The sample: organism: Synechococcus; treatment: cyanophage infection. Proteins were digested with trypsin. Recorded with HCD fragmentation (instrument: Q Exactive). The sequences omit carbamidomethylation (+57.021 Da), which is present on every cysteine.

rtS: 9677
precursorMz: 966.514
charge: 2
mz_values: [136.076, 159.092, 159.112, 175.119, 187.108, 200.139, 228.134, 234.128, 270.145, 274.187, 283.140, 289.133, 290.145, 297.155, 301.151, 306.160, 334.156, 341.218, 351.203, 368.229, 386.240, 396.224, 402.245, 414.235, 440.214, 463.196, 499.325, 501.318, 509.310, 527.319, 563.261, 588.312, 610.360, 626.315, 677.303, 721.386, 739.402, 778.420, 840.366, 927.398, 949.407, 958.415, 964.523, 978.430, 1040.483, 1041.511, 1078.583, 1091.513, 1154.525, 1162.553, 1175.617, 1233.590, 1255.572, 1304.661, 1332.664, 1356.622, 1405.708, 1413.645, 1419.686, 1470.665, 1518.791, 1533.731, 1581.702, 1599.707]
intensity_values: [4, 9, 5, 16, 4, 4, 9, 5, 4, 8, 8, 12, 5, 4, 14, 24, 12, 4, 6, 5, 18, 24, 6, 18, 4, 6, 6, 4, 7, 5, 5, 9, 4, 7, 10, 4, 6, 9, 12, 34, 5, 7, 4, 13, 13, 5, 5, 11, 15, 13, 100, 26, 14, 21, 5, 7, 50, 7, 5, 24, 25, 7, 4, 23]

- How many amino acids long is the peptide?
  Residue count: 18.

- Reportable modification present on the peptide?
  No modification to report.

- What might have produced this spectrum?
  - SVGGIITEPNSVNYVNLR: 0.99

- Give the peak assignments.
    1175.617 y10
  1405.708 y12
  1518.791 y13
  396.224 b5-H2O
  1304.661 y11
  414.235 b5
  386.240 a5
  175.119 y1
  301.151 b4
  778.420 y6
  228.134 int(NL)
  588.312 y10 2+
  283.140 b4-H2O
  509.310 b6-H2O
  402.245 y3
  739.402 b8-H2O
  499.325 a6
  527.319 b6
  159.112 a2
  200.139 int(NL-CO)
  501.318 y4
  341.218 int(GGII)
  187.108 b2
  964.523 y8
  610.360 b7-H2O
  136.076 immonium Y

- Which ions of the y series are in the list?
  y1, y3, y4, y6, y8, y10, y11, y12 and y13.